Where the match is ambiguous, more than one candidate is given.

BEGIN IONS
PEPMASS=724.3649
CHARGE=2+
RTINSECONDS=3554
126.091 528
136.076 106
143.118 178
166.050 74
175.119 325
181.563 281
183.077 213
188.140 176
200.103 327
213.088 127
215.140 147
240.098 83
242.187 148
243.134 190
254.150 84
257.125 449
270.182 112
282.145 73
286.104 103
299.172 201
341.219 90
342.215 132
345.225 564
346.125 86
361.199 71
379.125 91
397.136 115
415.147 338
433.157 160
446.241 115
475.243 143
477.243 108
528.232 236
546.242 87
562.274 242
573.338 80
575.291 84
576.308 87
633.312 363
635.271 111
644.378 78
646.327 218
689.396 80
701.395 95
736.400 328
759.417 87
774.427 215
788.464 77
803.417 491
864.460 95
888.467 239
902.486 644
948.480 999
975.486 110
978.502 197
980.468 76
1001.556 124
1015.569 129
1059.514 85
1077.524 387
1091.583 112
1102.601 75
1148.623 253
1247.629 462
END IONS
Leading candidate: (ac)-STDSIVK(ac)ASNWR (confidence 99%)
PTMs: acetylation on the N-terminus and acetylation on K7; Molecular formula: C62H98N18O22; Monoisotopic mass: 1446.7103 Da; Mass error: +3.4 ppm; Explained intensity: 33%; Bond coverage: 9 of 11; Precursor neutral mass: 1446.715 Da
Peak identities:
126.091 → K(ac)-NH3 immonium
143.118 → K(ac) immonium
175.119 → y(1)
213.088 → b(2)-H2O
341.219 → int. VK(ac)A
346.125 → b(3)
361.199 → y(2)
415.147 → b(4)-H2O
433.157 → b(4)
475.243 → y(3)
528.232 → b(5)-H2O
546.242 → b(5)
562.274 → y(4)
633.312 → y(5)
803.417 → y(6)
902.486 → y(7)
1015.569 → y(8)
1102.601 → y(9)

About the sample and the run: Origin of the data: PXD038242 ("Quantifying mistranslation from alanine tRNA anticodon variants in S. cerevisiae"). The origin of the sample is Saccharomyces cerevisiae. Peptides were generated by digestion with trypsin. The instrument in this experiment was Orbitrap Eclipse; ions were fragmented by HCD.